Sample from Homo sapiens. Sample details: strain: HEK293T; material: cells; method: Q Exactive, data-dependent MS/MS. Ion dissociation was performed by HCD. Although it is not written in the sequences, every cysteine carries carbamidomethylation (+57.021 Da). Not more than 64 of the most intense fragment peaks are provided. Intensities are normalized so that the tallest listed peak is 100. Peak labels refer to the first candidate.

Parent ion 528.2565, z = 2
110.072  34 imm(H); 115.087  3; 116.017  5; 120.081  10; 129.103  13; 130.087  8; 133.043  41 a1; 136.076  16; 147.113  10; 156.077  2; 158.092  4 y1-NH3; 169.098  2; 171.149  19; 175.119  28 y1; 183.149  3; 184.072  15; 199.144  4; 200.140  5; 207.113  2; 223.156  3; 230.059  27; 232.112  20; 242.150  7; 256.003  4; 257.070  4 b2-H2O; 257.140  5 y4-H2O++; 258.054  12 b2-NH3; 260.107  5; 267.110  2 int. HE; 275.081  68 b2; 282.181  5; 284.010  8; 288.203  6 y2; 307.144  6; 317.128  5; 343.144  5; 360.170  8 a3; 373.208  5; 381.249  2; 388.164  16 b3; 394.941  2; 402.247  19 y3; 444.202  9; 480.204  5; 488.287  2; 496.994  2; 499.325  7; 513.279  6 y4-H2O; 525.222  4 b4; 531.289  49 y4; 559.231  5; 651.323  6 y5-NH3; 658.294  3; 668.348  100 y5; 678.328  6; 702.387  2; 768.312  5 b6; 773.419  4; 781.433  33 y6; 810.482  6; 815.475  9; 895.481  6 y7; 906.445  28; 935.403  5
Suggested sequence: CNIHENIR (0.99)
Chemical formula: C42H70N16O14S
Monoisotopic mass: 1054.4978 Da
Mass error: +0.6 ppm
Share of listed intensity explained: 59%